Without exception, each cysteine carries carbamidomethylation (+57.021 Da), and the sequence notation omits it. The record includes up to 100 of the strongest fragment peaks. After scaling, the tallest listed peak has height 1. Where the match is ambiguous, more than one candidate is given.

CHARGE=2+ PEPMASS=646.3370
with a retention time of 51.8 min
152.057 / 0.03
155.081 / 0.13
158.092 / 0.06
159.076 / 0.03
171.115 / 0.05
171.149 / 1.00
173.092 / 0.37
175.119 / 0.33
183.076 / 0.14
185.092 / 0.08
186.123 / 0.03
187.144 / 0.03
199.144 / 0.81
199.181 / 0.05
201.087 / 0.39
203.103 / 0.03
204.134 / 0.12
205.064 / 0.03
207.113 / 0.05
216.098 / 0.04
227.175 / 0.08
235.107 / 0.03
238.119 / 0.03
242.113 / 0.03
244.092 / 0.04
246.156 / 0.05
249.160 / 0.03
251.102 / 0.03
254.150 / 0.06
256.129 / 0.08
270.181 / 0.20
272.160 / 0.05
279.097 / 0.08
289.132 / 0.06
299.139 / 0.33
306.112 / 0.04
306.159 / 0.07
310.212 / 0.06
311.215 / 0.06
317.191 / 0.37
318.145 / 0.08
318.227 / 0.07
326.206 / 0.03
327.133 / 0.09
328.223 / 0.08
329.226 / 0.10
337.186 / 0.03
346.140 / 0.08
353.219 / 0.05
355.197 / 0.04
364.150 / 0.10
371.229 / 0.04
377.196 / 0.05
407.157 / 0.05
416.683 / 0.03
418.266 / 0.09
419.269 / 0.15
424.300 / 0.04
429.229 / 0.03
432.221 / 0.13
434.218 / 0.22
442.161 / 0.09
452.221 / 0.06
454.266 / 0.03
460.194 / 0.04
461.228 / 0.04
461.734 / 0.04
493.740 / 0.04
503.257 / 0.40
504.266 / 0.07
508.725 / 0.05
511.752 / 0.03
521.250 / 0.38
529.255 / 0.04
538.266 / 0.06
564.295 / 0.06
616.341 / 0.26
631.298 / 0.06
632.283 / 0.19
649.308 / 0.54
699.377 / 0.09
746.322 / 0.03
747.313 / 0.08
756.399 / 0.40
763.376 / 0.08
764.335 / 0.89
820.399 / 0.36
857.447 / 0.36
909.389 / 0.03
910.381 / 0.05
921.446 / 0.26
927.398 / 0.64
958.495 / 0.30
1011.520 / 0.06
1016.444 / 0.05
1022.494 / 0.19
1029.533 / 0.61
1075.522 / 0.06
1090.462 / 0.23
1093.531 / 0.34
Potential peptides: {"VVATTGM[Oxidation]IADAAR": "99%"}
Modifications: oxidation on M7
Chemical formula: C53H94N16O19S
Calculated mass: 1290.6602 Da
Precursor mass error: -0.6 ppm
Explained intensity: 49%
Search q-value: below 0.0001
Source protein: Manganese ABC transporter, periplasmic protein (sitA, Q5LN46)
Order taken from the database: none
Fragment annotation: [(175.12, "y1 +R"), (246.16, "y2 +A"), (317.19, "y3 +A"), (432.22, "y4 +D"), (503.26, "y5 +A"), (616.34, "y6 +I"), (763.38, "y7 +M[Oxidation]"), (820.40, "y8 +G"), (921.45, "y9 +T"), (461.23, "y9^2"), (1022.49, "y10 +T"), (511.75, "y10^2"), (1093.53, "y11 +A"), (199.14, "b2 +VV"), (270.18, "b3 +A"), (371.23, "b4 +T"), (158.09, "y1-17"), (699.38, "y7-64"), (756.40, "y8-64"), (857.45, "y9-64"), (429.23, "y9-64^2"), (452.22, "y9-18^2"), (958.50, "y10-64"), (1029.53, "y11-64"), (1075.52, "y11-18"), (538.27, "y11-18^2"), (353.22, "b4-18"), (454.27, "b5-18"), (171.15, "a2"), (254.15, "int. VAT-18"), (272.16, "int. VAT"), (306.11, "int. TGM[Oxidation]"), (407.16, "int. TTGM[Oxidation]"), (461.73, "y9^2+i")]
Likely also present: EAYYDQSGAMR/2 at m/z 645.77, with b2 201.09, y2 306.16, b3 364.15, y3 377.20, y4 434.22, y5 521.25, y6 649.31, y7 764.34, y8 927.40, y9 1090.46

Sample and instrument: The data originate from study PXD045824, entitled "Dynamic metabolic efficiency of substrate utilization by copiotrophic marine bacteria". The study covers Alteromonas macleodii and Ruegeria pomeroyi DSS-3. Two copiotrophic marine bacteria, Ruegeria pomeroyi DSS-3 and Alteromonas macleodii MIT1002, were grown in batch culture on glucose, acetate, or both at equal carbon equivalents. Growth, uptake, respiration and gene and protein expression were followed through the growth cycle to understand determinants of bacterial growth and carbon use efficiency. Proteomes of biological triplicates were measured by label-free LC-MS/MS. Recorded for this sample: strain: DSS-3; material: cells; medium: glucose + acetate. Digestion of the proteins employed trypsin. Spectra from Orbitrap Fusion.